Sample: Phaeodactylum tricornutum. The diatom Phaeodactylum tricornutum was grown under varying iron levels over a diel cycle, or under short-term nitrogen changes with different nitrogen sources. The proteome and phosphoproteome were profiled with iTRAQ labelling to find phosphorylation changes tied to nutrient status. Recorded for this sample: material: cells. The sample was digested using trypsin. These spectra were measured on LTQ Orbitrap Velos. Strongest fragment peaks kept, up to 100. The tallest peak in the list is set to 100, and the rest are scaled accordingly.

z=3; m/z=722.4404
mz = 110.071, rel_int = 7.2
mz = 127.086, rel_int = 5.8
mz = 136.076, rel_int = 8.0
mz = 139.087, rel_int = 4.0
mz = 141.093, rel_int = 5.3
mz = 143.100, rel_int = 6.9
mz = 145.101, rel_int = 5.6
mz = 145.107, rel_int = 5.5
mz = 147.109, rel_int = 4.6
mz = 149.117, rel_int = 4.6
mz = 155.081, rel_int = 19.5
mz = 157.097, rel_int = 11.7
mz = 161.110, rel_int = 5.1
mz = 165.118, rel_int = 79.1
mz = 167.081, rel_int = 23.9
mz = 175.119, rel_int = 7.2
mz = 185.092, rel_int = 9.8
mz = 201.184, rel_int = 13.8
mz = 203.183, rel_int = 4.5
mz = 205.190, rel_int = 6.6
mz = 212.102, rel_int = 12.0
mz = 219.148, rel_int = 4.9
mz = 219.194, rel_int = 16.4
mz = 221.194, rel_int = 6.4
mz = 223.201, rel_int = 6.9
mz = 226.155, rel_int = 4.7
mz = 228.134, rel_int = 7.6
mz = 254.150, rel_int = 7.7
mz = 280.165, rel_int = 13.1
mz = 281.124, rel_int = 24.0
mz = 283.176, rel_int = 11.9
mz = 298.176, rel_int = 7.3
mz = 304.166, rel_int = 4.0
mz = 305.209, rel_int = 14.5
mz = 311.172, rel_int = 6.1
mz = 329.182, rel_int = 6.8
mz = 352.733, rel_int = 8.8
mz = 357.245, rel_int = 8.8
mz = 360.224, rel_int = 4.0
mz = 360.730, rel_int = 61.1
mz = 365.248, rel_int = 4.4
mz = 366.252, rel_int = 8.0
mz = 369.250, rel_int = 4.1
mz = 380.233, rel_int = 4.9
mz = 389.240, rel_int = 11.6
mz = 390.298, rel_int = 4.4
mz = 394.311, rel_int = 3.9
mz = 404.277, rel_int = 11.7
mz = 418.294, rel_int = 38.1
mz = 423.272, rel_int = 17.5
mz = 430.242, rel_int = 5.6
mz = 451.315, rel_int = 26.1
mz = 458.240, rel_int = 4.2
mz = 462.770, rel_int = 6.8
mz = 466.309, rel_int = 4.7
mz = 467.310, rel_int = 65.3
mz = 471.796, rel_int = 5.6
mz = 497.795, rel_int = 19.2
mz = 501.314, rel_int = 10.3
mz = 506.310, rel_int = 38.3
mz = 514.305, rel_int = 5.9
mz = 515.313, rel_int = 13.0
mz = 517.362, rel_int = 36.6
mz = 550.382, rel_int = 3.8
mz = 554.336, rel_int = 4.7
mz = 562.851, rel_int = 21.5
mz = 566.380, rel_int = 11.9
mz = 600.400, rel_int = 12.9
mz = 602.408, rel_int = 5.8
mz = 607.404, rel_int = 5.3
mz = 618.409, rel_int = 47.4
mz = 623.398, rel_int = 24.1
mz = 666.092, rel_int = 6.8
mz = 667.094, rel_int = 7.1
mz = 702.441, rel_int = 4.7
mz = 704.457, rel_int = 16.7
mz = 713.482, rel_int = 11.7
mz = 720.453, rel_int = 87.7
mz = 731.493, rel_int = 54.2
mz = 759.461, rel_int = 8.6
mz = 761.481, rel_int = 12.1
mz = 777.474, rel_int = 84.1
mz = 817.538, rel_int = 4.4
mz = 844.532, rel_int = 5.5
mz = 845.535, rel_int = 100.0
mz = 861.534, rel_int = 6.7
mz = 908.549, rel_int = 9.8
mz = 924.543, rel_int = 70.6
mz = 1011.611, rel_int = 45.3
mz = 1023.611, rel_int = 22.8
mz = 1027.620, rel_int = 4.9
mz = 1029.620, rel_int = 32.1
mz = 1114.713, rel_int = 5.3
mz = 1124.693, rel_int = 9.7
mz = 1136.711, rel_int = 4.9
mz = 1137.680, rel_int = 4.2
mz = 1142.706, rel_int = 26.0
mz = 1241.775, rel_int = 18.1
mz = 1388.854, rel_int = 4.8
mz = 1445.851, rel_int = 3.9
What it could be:
#1 (itraq8)-LVTINPSLVFGP(ox)GVK(itraq8) [tentative]
Precursor neutral mass: 2164.299 Da
Ions assigned: internal-GV (157.097), internal-PS-H2O (167.081), internal-PS (185.092), internal-NP (212.102), internal-IN (228.134), internal-PSL-H2O (280.165), internal-PSL (298.176), internal-VFG (304.166), tag ion (305.209), internal-TIN-H2O (311.172), internal-TIN (329.182), internal-LVF (360.224), y4++ (360.730), y5++ (389.240), a1+ (390.298), b1+ (418.294), y1+ (451.315), y6++ (462.770), b2+ (517.362), y2+ (550.382), b3-H2O+ (600.400), y3+ (607.404), b3+ (618.409), y4-H2O+ (702.441), b4-H2O+ (713.482), y4+ (720.453), b4+ (731.493), y5+ (777.474), a5+ (817.538), b5+ (845.535), y6+ (924.543), b7-H2O+ (1011.611), y7+ (1023.611), b7+ (1029.620), a8+ (1114.713), b8-H2O+ (1124.693), b8+ (1142.706), b9+ (1241.775), b11+ (1445.851)